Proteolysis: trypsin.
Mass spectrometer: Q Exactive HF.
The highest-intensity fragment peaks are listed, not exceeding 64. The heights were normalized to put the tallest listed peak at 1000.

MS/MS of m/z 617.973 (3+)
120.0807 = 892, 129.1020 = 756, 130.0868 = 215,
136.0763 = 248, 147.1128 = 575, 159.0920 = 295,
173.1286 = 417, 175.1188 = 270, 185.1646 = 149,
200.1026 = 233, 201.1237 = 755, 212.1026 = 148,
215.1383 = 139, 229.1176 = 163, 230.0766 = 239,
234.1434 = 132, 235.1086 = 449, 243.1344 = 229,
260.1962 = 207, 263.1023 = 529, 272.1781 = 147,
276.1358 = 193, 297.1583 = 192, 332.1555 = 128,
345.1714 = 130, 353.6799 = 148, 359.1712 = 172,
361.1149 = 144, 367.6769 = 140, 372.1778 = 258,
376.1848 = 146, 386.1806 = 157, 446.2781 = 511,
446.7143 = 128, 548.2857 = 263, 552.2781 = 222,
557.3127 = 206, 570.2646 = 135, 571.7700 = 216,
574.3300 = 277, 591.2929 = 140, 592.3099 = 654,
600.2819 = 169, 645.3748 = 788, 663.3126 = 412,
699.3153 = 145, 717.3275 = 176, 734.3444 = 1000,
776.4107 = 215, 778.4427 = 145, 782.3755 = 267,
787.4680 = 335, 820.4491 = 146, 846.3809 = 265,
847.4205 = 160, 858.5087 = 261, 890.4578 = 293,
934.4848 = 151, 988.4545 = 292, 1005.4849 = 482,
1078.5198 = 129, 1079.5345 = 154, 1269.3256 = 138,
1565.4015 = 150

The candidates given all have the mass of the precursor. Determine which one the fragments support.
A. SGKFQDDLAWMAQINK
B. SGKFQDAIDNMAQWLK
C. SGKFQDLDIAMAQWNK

It is B, SGKFQDAIDNMAQWLK. Ion types: b and y; matched: 5 for A, 14 for B and 4 for C.

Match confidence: 99%
Labelled peaks: immonium F (120.08); y1-H2O (129.10); y1-NH3 (130.09); y1 (147.11); immonium W (159.09); internal AQ (200.10); internal ID-CO (201.12); internal ID (229.12); internal DN (230.08); y2 (260.20); internal FQ (276.14); b6^2 (332.16); internal DNM (361.11); b7^2 (367.68); internal AQW (386.18); y3 (446.28); b5 (548.29); y4-NH3 (557.31); y4 (574.33); y5 (645.37); b6 (663.31); b7-NH3 (717.33); b7 (734.34); y6 (776.41); b8 (847.42); y7 (890.46); y8-NH3 (988.45); y8 (1005.48)